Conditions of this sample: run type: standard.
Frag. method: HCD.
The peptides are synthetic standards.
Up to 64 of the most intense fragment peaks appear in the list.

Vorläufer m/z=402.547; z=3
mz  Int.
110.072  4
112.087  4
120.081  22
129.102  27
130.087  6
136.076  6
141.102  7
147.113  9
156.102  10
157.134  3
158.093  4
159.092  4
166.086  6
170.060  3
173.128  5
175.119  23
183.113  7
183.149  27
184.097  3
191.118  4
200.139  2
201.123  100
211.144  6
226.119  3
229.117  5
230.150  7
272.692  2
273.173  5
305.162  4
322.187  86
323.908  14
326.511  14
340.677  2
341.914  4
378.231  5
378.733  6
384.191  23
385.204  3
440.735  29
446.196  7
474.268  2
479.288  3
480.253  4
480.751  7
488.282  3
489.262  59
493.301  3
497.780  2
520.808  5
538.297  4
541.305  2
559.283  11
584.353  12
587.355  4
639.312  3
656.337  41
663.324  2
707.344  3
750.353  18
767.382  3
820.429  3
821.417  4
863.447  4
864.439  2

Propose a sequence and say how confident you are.
DIPISSRDFR [confident, 99%]

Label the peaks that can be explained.
y1 175.119
y2 322.187
y5++ 340.677
y6 767.382
y6++ 384.191
y7++ 440.735
y8++ 489.262
y8+++ 326.511
b2 229.117
y1-NH3 158.093
y2-NH3 305.162
y5-NH3 663.324
y6-NH3 750.353
y8-H2O++ 480.253
y8-NH3++ 480.751
a2 201.123
internal-IP-CO 183.149
internal-IP 211.144
internal-SSRD 446.196
internal-PISSR 541.305
internal-PISSRD 656.337
R-NH3 immonium 112.087
F immonium 120.081